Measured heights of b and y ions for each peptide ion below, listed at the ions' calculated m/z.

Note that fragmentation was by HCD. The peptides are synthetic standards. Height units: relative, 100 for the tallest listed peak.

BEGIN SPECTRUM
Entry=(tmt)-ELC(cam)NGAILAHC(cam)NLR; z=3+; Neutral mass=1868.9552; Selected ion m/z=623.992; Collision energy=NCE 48
#M/Z;abundance;Annotation
175.119;40;y1
288.203;9;y2
350.171;17;y5++
359.213;100;b1
385.690;2;y6++
402.246;9;y3
472.297;71;b2
562.277;35;y4
632.328;42;b3
699.336;16;y5
746.370;25;b4
770.373;18;y6
803.392;53;b5
848.429;2;b13++
874.429;27;b6
883.457;12;y7
987.513;2;b7
996.541;3;y8
END SPECTRUM

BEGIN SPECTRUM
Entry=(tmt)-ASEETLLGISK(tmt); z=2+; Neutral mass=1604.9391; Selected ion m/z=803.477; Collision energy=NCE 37
#M/Z;abundance;Annotation
301.207;47;b1
376.276;49;y1
388.239;24;b2
463.308;86;y2
517.282;40;b3
576.392;25;y3
633.413;100;y4
646.325;55;b4
746.497;56;y5
747.372;77;b5
859.581;23;y6
860.456;75;b6
960.629;22;y7
973.540;51;b7
1030.562;56;b8
1089.672;13;y8
1143.646;22;b9
1218.714;7;y9
1230.678;7;b10
1305.746;14;y10
END SPECTRUM

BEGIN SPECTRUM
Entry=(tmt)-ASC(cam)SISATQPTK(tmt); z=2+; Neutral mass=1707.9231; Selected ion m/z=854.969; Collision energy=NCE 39
#M/Z;abundance;Annotation
301.207;32;b1
376.276;45;y1
388.239;17;b2
477.323;8;y2
548.270;18;b3
574.376;100;y3
635.302;36;b4
702.435;8;y4
748.386;21;b5
803.482;11;y5
835.418;23;b6
874.520;7;y6
906.455;16;b7
961.552;13;y7
1007.503;15;b8
1074.636;2;y8
1135.562;17;b9
1161.668;3;y9
1321.698;2;y10
1333.662;1;b11
1408.730;3;y11
END SPECTRUM

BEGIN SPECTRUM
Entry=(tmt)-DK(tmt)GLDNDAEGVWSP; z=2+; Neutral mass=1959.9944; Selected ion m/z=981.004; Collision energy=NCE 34
#M/Z;abundance;Annotation
116.071;7;y1
203.103;8;y2
345.197;6;b1
389.182;1;y3
608.832;42;b7++
644.351;14;b8++
702.455;2;b2
708.872;27;b9++
737.383;100;b10++
786.917;47;b11++
879.957;6;b12++
923.473;7;b13++
987.588;5;b5
1216.657;4;b7
1287.694;1;b8
1416.737;3;b9
1473.759;4;b10
1572.827;4;b11
END SPECTRUM

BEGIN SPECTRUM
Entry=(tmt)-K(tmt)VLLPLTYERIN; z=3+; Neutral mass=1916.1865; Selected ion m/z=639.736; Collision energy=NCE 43
#M/Z;abundance;Annotation
133.061;3;y1
246.145;2;y2
294.218;39;b1++
343.752;80;b2++
400.294;100;b3++
402.246;9;y3
456.836;43;b4++
505.362;7;b5++
531.289;3;y4
561.904;12;b6++
587.428;15;b1
612.428;8;b7++
686.497;12;b2
694.352;5;y5
795.400;10;y6
799.581;12;b3
836.532;1;b10++
908.484;6;y7
912.665;6;b4
1005.536;20;y8
1118.620;4;y9
1231.704;2;y10
1330.773;2;y11
END SPECTRUM

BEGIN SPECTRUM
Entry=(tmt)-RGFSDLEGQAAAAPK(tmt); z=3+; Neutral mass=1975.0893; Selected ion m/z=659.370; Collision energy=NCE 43
#M/Z;abundance;Annotation
193.639;1;b1++
237.168;15;y2++
272.686;1;y3++
339.200;2;b4++
376.276;43;y1
386.271;6;b1
396.714;82;b5++
453.256;6;b6++
473.328;100;y2
517.777;20;b7++
544.366;21;y3
546.288;14;b8++
610.317;40;b9++
615.403;11;y4
645.836;13;b10++
677.393;2;b4
681.354;4;b11++
686.440;8;y5
757.477;4;y6
792.420;21;b5
905.504;3;b6
1034.547;6;b7
1091.568;7;b8
1219.627;1;b9
END SPECTRUM

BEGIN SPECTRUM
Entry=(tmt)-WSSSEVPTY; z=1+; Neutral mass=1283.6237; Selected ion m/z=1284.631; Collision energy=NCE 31
#M/Z;abundance;Annotation
283.129;1;y2
380.182;5;y3
416.250;12;b1
479.250;1;y4
503.282;9;b2
590.314;8;b3
677.346;11;b4
806.388;100;b5
905.457;44;b6
END SPECTRUM

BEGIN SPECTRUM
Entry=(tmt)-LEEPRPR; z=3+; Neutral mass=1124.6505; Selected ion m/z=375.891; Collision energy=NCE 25
#M/Z;abundance;Annotation
175.119;3;y1
263.166;100;y4++
272.172;5;y2
327.688;4;y5++
343.254;3;b1
472.297;11;b2
476.277;1;b6++
601.339;35;b3
END SPECTRUM

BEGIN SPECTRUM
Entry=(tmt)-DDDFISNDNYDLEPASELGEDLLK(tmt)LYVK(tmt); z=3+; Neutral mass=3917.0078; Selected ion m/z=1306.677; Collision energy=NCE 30
#M/Z;abundance;Annotation
345.197;11;b1
376.276;36;y1
460.224;23;b2
475.344;17;y2
554.878;10;y5++
575.251;51;b3
611.420;6;y6++
638.407;25;y3
667.962;57;y7++
722.319;20;b4
725.476;10;y8++
751.492;22;y4
789.997;4;y9++
818.508;14;y10++
835.404;49;b5
875.050;16;y11++
922.436;11;b6
939.571;4;y12++
983.087;11;y13++
1036.479;11;b7
1067.132;100;y15++
1108.749;14;y5
1131.653;18;y16++
1151.505;39;b8
1188.196;39;y17++
1221.833;7;y6
1245.709;10;y18++
1265.548;9;b9
1327.241;4;y19++
1334.918;6;y7
1384.262;21;y20++
1428.612;7;b10
1441.776;4;y21++
1449.944;5;y8
1498.797;3;y22++
1542.313;11;y23++
1578.987;2;y9
1584.269;6;b24++
1636.009;7;y10
1640.811;3;b25++
1656.723;7;b12
1672.389;6;y25++
1722.343;2;b26++
1729.903;2;y26++
1749.093;3;y11
1771.877;2;b27++
1785.765;20;b13
END SPECTRUM

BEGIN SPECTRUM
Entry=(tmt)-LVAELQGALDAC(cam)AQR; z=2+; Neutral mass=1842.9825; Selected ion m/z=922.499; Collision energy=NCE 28
#M/Z;abundance;Annotation
175.119;18;y1
303.178;5;y2
343.254;52;b1
374.215;5;y3
442.323;49;b2
513.360;22;b3
534.245;6;y4
605.282;100;y5
642.402;43;b4
720.309;13;y6
755.486;29;b5
833.393;11;y7
883.545;30;b6
904.431;8;y8
940.567;10;b7
961.452;30;y9
1011.604;13;b8
1089.511;20;y10
1124.688;7;b9
1202.595;15;y11
1239.715;28;b10
1310.752;2;b11
1331.637;8;y12
1402.674;14;y13
1501.743;11;y14
END SPECTRUM

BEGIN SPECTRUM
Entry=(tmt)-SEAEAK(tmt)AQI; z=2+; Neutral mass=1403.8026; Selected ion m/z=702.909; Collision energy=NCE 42
#M/Z;abundance;Annotation
260.160;3;y2
317.202;41;b1
446.245;87;b2
517.282;42;b3
537.813;49;b6++
573.332;28;b7++
637.361;24;b8++
646.325;100;b4
688.456;22;y4
717.362;52;b5
759.493;23;y5
888.535;13;y6
959.572;12;y7
1088.615;9;y8
END SPECTRUM

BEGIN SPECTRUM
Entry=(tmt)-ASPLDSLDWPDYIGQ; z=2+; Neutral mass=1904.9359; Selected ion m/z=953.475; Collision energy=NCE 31
#M/Z;abundance;Annotation
147.076;12;y1
159.095;33;immonium W
204.098;18;y2
301.207;4;b1
317.182;8;y3
388.239;12;b2
480.245;3;y4
598.376;9;b4
692.325;26;y6
713.403;31;b5
800.435;12;b6
878.404;5;y7
913.519;15;b7
1028.546;100;b8
1214.625;56;b9
1426.705;10;b11
1589.769;4;b12
1702.853;1;b13
END SPECTRUM

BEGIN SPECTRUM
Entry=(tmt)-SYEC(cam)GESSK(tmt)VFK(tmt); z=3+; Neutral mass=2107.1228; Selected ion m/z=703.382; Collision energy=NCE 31
#M/Z;abundance;Annotation
317.202;42;b1
376.276;58;y1
480.266;17;b2
490.339;17;y4++
523.344;68;y2
533.855;34;y5++
577.371;100;y6++
609.308;43;b3
622.413;39;y3
641.892;14;y7++
670.403;33;y8++
743.866;68;b9++
750.418;85;y9++
793.400;83;b10++
814.940;40;y10++
826.360;11;b5
866.934;37;b11++
896.471;75;y11++
955.403;53;b6
1042.435;20;b7
1153.734;15;y6
END SPECTRUM

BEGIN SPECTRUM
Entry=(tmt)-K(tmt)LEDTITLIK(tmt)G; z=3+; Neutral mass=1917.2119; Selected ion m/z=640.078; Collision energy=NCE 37
#M/Z;abundance;Annotation
294.218;8;b1++
350.760;4;b2++
415.281;14;b3++
433.297;39;y2
437.302;4;y6++
472.794;100;b4++
523.318;43;b5++
546.381;32;y3
579.860;22;b6++
587.428;3;b1
630.384;29;b7++
659.465;17;y4
686.926;11;b8++
743.468;3;b9++
760.513;25;y5
829.555;1;b3
873.597;5;y6
944.582;6;b4
974.645;9;y7
1045.629;4;b5
1089.672;2;y8
1158.714;2;b6
1218.714;2;y9
1259.761;2;b7
1372.845;1;b8
END SPECTRUM